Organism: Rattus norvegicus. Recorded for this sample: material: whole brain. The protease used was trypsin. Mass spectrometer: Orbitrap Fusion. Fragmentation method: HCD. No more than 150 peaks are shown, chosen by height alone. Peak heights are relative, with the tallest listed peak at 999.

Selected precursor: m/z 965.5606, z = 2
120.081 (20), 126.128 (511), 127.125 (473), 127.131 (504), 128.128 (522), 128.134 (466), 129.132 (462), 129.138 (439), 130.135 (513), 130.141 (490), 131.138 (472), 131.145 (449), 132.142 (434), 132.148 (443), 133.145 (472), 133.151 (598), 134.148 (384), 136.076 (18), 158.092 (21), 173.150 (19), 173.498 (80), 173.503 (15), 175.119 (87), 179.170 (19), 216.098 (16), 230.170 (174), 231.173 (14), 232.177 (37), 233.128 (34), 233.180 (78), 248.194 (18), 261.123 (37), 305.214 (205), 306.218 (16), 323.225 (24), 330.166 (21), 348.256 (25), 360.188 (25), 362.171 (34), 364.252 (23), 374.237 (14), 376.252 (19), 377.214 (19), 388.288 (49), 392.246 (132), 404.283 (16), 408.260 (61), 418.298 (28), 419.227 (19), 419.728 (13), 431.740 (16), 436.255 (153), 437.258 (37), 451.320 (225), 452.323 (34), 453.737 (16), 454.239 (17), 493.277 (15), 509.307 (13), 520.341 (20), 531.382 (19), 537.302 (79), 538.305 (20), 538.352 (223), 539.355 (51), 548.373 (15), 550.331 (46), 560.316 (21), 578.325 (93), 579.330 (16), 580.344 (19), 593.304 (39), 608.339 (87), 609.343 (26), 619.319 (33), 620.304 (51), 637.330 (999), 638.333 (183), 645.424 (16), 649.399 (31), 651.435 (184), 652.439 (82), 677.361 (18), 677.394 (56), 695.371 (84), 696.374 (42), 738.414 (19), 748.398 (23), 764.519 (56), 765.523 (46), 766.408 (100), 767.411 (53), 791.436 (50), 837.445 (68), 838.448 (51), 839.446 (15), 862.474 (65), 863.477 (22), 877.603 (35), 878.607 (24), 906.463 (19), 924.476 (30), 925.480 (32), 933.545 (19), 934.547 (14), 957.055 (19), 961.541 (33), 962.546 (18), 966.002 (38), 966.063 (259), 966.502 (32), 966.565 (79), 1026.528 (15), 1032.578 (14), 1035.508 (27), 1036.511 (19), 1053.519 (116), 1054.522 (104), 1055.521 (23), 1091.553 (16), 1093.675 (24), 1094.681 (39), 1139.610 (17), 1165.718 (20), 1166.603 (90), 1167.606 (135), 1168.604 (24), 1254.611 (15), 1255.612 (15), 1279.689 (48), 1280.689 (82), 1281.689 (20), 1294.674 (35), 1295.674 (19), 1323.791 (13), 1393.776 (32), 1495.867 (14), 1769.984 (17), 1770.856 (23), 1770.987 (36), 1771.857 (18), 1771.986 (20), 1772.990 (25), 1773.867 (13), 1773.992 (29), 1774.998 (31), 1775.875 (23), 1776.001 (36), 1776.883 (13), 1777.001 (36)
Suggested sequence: (+304.21)-MTASAASELILSK(+304.21)
Certainty: confident, 99%
Mass error: -1.8 ppm
Share of listed intensity explained: 71%
Bonds covered: 12 of 12
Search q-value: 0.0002
Source protein: Calcium-dependent secretion activator 1 (Cadps, Q62717)
Protein positions: 256-268
Neutral mass: 1929.107 Da
Fragment matches: 451.320 y1 +K(+304.21), 538.352 y2 +S, 651.435 y3 +L, 764.519 y4 +I, 877.603 y5 +L, 1093.675 y7 +SE, 436.255 b1 +(+304.21)-M, 537.302 b2 +T, 608.339 b3 +A, 695.371 b4 +S, 766.408 b5 +A, 837.445 b6 +A, 924.476 b7 +S, 1053.519 b8 +E, 1166.603 b9 +L, 1279.689 b10 +I, 520.341 y2-H2O, 677.361 b4-H2O, 748.398 b5-H2O, 906.463 b7-H2O, 1035.508 b8-H2O, 408.260 a1, 509.307 a2, 580.344 a3, 738.414 a5, 957.055 parent-NH3^2, 330.166 internal SEL, 305.214 whole tag, 126.128 reporter ion, 127.125 reporter ion, 127.131 reporter ion, 128.128 reporter ion, 128.134 reporter ion, 129.132 reporter ion, 129.138 reporter ion, 130.135 reporter ion, 130.141 reporter ion, 131.138 reporter ion, 131.145 reporter ion, 132.142 reporter ion, 132.148 reporter ion, 133.145 reporter ion, 133.151 reporter ion, 134.148 reporter ion, 306.218 whole tag iso1, 437.258 b1 iso1, 452.323 y1 iso1, 538.305 b2 iso1, 539.355 y2 iso1, 609.343 b3 iso1, 652.439 y3 iso1, 696.374 b4 iso1, 765.523 y4 iso1, 767.411 b5 iso1, 838.448 b6 iso1, 839.446 b6 iso2, 878.607 y5 iso1, 925.480 b7 iso1, 1036.511 b8-H2O iso1, 1054.522 b8 iso1, 1055.521 b8 iso2
Probable second peptide in the scan: (+304.21)-SWVNAVAFDPYTTR (2+, m/z 966.00): 175.119 y1, 377.214 y3, 578.325 b2, 637.330 y5, 677.394 b3, 791.436 b4, 862.474 b5, 961.541 b6, 1032.578 b7, 1254.611 y11, 1294.674 b9